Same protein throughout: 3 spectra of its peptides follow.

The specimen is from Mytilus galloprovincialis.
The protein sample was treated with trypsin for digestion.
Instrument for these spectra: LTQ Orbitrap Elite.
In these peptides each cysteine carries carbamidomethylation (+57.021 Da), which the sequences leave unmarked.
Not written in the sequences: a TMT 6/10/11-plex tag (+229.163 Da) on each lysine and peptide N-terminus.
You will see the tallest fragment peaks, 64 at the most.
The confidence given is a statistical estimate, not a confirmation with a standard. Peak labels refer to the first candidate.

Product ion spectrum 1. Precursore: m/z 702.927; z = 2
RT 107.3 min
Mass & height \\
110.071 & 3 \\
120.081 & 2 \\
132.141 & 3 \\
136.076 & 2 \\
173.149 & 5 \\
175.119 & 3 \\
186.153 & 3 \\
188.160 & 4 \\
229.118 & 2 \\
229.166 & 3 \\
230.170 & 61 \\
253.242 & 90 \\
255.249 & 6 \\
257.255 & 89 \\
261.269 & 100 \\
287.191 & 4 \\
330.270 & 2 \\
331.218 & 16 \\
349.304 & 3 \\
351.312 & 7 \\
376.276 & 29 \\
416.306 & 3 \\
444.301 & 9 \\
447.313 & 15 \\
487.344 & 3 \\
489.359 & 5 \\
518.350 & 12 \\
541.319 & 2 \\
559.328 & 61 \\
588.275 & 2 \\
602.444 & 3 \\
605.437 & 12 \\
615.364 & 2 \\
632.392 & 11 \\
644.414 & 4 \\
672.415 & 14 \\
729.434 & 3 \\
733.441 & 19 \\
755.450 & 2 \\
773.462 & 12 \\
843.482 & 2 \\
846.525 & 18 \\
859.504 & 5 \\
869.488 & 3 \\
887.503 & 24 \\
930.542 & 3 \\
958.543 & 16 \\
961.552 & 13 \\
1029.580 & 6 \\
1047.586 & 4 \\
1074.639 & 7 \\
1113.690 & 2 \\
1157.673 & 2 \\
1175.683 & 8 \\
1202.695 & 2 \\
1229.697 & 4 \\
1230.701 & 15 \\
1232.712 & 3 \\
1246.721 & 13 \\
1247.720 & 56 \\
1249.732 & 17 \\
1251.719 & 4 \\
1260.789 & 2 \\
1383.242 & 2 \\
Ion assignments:
376.276	y1 +K
447.313	y2 +A
518.350	y3 +A
632.392	y4 +N
733.441	y5 +T
846.525	y6 +L
961.552	y7 +D
1074.639	y8 +L
331.218	b1 +T
444.301	b2 +L
559.328	b3 +D
672.415	b4 +L
773.462	b5 +T
887.503	b6 +N
958.543	b7 +A
1029.580	b8 +A
615.364	y4-NH3
541.319	b3-H2O
755.450	b5-H2O
869.488	b6-H2O
416.306	a2
644.414	a4
859.504	a6
930.542	a7
230.170	cleaved tag
Putative peptide: TLDLTNAAK - 0.99

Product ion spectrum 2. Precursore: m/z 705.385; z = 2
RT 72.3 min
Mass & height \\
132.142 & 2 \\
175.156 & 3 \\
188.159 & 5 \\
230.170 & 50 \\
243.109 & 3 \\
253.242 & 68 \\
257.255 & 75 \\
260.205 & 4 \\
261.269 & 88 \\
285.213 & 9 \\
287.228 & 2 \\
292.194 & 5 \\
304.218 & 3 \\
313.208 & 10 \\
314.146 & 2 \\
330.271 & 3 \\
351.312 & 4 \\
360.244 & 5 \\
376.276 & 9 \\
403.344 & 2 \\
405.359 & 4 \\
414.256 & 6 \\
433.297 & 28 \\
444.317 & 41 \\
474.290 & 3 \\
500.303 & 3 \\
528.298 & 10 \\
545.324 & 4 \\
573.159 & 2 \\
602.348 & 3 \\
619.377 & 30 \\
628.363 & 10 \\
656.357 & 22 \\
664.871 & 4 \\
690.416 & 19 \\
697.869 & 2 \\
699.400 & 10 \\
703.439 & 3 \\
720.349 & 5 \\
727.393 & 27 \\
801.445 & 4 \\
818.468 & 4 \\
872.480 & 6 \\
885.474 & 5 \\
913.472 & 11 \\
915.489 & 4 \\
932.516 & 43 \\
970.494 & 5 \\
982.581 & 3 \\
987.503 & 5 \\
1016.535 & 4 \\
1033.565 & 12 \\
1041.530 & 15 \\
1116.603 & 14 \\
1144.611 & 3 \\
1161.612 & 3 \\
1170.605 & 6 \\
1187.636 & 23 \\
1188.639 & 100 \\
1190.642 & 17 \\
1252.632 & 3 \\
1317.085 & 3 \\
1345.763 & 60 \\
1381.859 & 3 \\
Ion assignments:
376.276	y1 +K
433.297	y2 +G
619.377	y3 +W
690.416	y4 +A
818.468	y5 +Q
932.516	y6 +N
1033.565	y7 +T
720.349	b4
602.348	y3-NH3
801.445	y5-NH3
915.489	y6-NH3
1016.535	y7-NH3
414.256	b2-CH4SO
528.298	b3-CH4SO
656.357	b4-CH4SO
727.393	b5-CH4SO
913.472	b6-CH4SO
970.494	b7-CH4SO
230.170	cleaved tag
Putative peptide: M[Oxidation]TNQAWGK - 0.99

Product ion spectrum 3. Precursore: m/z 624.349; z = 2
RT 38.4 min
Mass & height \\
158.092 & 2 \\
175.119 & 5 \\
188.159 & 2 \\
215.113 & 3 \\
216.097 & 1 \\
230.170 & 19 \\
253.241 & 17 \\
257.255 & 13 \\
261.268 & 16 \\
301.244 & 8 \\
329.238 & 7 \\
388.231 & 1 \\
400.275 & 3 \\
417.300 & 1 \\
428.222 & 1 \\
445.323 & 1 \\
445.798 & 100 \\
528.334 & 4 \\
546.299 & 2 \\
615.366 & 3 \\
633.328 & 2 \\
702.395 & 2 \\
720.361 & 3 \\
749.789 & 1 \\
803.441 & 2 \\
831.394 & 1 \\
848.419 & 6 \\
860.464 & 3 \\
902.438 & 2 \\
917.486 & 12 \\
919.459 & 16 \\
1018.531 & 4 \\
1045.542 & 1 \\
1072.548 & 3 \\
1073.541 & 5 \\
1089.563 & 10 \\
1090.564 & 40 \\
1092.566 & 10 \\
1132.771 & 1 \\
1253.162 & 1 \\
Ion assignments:
175.119	y1 +R
388.231	y4 +GVG
546.299	y6 +TG
633.328	y7 +S
720.361	y8 +S
848.419	y9 +Q
919.459	y10 +A
329.238	b1 +V
400.275	b2 +A
528.334	b3 +Q
615.366	b4 +S
702.395	b5 +S
803.441	b6 +T
860.464	b7 +G
917.486	b8 +G
158.092	y1-NH3
215.113	y2-NH3
428.222	y5-NH3
831.394	y9-NH3
902.438	y10-NH3
301.244	a1
216.097	TGG internal
230.170	cleaved tag
Putative peptide: VAQSSTGGVGR - 0.99

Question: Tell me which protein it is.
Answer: Tubulin polymerization-promoting protein family member 3 (MGAL_10B070910, A0A8B6EIH5).

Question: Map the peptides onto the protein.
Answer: MTNQAWGK (31-38), TLDLTNAAK (69-77), VAQSSTGGVGR (120-130).

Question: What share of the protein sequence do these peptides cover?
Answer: The peptides cover 28 of the 179 residues, i.e. 16%.